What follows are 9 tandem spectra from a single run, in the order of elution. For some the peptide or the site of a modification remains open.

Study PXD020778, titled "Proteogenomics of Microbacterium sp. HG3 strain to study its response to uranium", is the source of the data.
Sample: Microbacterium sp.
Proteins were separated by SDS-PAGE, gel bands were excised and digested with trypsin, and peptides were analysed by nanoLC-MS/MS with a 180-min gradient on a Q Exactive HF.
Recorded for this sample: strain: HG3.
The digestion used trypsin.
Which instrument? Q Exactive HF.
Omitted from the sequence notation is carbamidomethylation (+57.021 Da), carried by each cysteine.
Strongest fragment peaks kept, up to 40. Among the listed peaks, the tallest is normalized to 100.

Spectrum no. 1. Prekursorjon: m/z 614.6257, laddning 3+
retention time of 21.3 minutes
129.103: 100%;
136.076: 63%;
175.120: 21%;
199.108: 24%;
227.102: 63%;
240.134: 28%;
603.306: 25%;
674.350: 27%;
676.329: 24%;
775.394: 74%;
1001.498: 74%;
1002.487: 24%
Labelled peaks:
  136.076 immonium Y
  175.120 y1
  199.108 internal PE-CO
  227.102 internal PE
  240.134 b2-H2O
  603.306 y5
  674.350 y6
  676.329 b6-H2O
  775.394 y7
  1001.498 y9
Leading candidate: EKATYTM[Oxidation]PETAEEVAR
Confidence: 90%
Other contenders: none found
Precursor mass error: +2.2 ppm | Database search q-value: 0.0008 | Precursor neutral mass: 1840.855 Da

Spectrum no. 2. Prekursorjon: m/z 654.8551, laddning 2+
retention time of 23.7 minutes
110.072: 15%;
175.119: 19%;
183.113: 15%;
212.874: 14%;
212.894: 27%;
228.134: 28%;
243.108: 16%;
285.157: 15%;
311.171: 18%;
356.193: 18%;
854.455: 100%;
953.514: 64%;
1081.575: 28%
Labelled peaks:
  110.072 immonium H
  175.119 y1
  228.134 b2
  243.108 internal NGA
  285.157 b3
  356.193 b4
  854.455 y8
  953.514 y9
  1081.575 y11
Leading candidate: LNGAVSDAAHVVR
Confidence: 90%
Other contenders: none found
Precursor mass error: +0.8 ppm | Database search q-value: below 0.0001 | Precursor neutral mass: 1307.696 Da

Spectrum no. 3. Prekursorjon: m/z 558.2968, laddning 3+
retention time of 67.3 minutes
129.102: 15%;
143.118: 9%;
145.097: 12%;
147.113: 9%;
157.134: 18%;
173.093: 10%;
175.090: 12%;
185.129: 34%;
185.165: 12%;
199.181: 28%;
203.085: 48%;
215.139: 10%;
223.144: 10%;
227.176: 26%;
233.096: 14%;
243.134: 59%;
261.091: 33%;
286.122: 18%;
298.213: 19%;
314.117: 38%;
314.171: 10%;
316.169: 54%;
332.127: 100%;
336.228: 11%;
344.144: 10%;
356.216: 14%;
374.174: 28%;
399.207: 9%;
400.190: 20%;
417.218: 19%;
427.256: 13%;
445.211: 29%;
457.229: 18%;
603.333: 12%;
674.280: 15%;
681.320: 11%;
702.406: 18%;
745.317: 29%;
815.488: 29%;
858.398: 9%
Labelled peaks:
  129.102 y1-H2O
  147.113 y1
  603.333 y5
  674.280 b6
  681.320 b7-CH4SO
  702.406 y6
  745.317 b7
  815.488 y7
  858.398 b8
Leading candidate: KPADDM[Oxidation]AIIVEDLVK
Confidence: 90%
Other contenders: none found
Precursor mass error: -4.0 ppm | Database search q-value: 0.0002 | Precursor neutral mass: 1671.869 Da

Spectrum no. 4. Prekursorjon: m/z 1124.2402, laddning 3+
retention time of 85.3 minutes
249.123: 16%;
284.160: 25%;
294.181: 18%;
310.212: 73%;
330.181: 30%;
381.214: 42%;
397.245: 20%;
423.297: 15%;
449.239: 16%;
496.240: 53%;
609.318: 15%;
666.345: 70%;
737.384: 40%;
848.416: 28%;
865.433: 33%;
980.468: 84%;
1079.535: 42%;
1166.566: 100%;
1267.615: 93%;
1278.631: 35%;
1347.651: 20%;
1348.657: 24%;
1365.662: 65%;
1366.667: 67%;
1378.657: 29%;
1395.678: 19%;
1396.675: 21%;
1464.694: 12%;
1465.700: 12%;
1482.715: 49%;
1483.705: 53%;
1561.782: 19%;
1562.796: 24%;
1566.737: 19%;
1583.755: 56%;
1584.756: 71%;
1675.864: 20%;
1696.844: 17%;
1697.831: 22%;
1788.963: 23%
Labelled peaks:
  249.123 internal TF
  284.160 internal SPV
  294.181 y2
  310.212 internal PVL
  330.181 b3-H2O
  381.214 y3
  397.245 internal LSPV
  423.297 internal PVLI
  449.239 b4
  496.240 y4
  609.318 y5
  666.345 y6
  737.384 y7
  848.416 y8-NH3
  865.433 y8
  980.468 y9
  1079.535 y10
  1166.566 y11
  1267.615 y12
  1278.631 b12
  1347.651 b13-H2O
  1348.657 b13-H2O isotope
  1365.662 b13
  1366.667 b13 isotope
  1378.657 y13-NH3
  1395.678 y13
  1396.675 y13 isotope
  1464.694 y14-H2O
  1465.700 y14-H2O isotope
  1482.715 y14
  1561.782 b15
  1562.796 b15 isotope
  1566.737 y15-NH3
  1583.755 y15
  1584.756 y15 isotope
  1696.844 y16
Leading candidate: VTFTSSDNANKLSPVLITSQTSVDQAGLDSFK
Confidence: 99%
Other contenders: none found
Precursor mass error: +1.4 ppm | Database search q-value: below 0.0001 | Precursor neutral mass: 3369.699 Da

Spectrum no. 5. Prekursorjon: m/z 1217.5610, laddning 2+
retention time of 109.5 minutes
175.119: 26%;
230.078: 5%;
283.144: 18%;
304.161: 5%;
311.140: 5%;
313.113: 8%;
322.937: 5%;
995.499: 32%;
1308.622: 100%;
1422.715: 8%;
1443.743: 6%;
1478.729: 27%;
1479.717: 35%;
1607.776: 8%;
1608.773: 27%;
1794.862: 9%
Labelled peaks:
  175.119 y1
  230.078 internal ND
  283.144 a2
  304.161 y2
  311.140 b2
  995.499 y8
  1308.622 y11
  1478.729 y13
  1607.776 y14
Leading candidate: YFNDTWEGLPTDGYTAWIER
Confidence: 80%
Other contenders: YFNDTWEGLPTDGYTAWLER [10%]
The I/L forms fit the peaks equally well.
Precursor neutral mass: 2433.107 Da

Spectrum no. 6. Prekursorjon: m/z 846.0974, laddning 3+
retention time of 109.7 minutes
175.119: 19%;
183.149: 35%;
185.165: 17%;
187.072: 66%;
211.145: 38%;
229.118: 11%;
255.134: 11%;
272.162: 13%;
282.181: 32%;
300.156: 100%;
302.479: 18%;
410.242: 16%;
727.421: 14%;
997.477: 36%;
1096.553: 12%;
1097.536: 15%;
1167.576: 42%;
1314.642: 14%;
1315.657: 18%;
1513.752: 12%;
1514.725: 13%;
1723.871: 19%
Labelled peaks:
  175.119 y1
  183.149 internal IP-CO
  187.072 b2
  211.145 internal IP
  229.118 internal VE
  272.162 a3
  282.181 internal PLA
  300.156 b3
  410.242 internal PLAQ
  997.477 y9
  1096.553 y10
  1167.576 y11
  1314.642 y12
  1513.752 y14
  1723.871 y16
Leading candidate: DALVEDGIPLAQFAVDDLAAEHAR
Confidence: 90%
Other contenders: none found
Precursor mass error: +3.9 ppm | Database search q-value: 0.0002 | Precursor neutral mass: 2535.270 Da

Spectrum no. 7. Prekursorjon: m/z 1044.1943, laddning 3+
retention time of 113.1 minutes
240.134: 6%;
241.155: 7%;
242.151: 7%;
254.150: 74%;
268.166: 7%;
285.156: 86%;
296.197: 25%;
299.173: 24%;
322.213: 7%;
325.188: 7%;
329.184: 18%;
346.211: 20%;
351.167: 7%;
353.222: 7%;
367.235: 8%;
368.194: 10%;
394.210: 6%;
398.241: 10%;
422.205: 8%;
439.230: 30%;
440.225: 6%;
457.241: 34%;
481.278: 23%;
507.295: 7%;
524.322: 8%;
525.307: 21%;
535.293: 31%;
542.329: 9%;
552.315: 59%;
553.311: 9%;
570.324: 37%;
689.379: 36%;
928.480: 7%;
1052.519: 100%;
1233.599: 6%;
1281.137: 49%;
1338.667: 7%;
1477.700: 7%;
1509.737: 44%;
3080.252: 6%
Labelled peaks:
  242.151 internal QL
  254.150 b3-H2O
  285.156 internal VGQ
  296.197 internal PVV
  299.173 internal GQL
  329.184 b4
  398.241 internal VGQL
  439.230 b5-H2O
  440.225 b5-NH3
  457.241 b5
  552.315 b6-H2O
  553.311 b6-NH3
  570.324 b6
  689.379 y6
  1052.519 y9
  1281.137 y22(2+)
  1477.700 y12
Leading candidate: ATVGQLPVVYTGPVDRYFDYAEGALSWR
Confidence: 60%
Other contenders: none found
Precursor neutral mass: 3129.561 Da

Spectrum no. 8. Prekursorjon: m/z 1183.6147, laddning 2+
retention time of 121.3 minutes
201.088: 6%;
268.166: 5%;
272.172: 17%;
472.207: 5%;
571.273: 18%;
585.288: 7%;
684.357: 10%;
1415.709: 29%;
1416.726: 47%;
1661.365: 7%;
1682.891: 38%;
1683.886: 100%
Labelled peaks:
  268.166 internal LPG
  272.172 y2
  571.273 b6
  684.357 b7
  1415.709 y12
  1682.891 y15
Leading candidate: AAVEAELPGIPDLNVFLESEPR
Confidence: 60%
Other contenders: none found
Precursor neutral mass: 2365.215 Da

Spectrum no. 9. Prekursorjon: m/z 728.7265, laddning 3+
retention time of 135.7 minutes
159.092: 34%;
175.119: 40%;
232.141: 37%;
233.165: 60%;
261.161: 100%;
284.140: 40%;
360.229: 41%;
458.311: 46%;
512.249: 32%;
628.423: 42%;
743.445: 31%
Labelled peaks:
  159.092 immonium W
  175.119 y1
  232.141 y2
  233.165 a2
  261.161 b2
  284.140 internal PW
  360.229 b3
  458.311 y4
  512.249 internal LDPW
  628.423 y6
  743.445 y7
Leading candidate: LFVLDPWLDVDQDAVLLGR
Confidence: 90%
Other contenders: none found
Precursor mass error: -2.3 ppm | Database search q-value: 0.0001 | Precursor neutral mass: 2183.158 Da